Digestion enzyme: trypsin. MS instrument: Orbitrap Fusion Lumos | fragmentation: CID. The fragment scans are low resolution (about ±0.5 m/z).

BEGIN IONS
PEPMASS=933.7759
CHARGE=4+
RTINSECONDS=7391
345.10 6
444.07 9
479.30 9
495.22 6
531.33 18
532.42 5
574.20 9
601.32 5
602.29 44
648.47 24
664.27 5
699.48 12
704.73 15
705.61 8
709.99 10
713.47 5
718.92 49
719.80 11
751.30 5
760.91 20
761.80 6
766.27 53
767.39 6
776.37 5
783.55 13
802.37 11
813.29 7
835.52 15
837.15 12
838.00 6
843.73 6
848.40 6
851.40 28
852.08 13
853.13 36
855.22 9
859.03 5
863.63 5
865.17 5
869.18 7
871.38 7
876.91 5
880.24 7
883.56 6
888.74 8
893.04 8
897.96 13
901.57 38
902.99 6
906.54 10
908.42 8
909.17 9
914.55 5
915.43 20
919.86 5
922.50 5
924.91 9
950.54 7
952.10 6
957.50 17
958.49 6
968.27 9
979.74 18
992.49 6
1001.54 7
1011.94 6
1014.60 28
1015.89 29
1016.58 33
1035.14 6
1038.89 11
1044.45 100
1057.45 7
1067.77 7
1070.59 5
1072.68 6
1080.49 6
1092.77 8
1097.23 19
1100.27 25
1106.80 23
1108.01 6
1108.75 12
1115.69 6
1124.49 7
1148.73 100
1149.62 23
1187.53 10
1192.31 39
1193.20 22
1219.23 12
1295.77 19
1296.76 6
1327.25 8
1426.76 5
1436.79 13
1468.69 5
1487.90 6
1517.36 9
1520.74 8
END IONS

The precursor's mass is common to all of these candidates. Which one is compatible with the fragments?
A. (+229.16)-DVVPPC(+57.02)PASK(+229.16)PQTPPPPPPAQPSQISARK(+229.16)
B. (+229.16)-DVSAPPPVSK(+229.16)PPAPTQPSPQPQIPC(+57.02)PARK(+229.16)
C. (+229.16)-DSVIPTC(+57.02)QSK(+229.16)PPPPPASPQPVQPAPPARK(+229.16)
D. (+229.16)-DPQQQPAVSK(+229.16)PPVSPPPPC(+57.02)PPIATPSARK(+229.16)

(+229.16)-DVSAPPPVSK(+229.16)PPAPTQPSPQPQIPC(+57.02)PARK(+229.16), labeled B.

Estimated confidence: 99%
Labelled peaks: b1 = 345.10 | b2 = 444.07 | y6++ = 479.30 | b3 = 531.33 | b4 = 602.29 | y9++ = 648.47 | b5 = 699.48 | b10++ = 718.92 | y11++ = 760.91 | y19+++ = 766.27 | b13++ = 851.40 | y13++ = 853.13 | b15++ = 950.54 | y6 = 957.50 | y6 M+1 = 958.49 | y23+++ = 979.74 | b8 = 992.49 | b16++ = 1014.60 | y16++ = 1015.89 | y25+++ = 1044.45 | y7 = 1070.59 | y27+++ = 1097.23 | y18++ = 1100.27 | b18++ = 1106.80 | y19++ = 1148.73 | b20++ = 1219.23 | y9 = 1295.77 | y9 M+1 = 1296.76 | y20++ = 1327.25 | b10 or b24++ = 1436.79 | y11 = 1520.74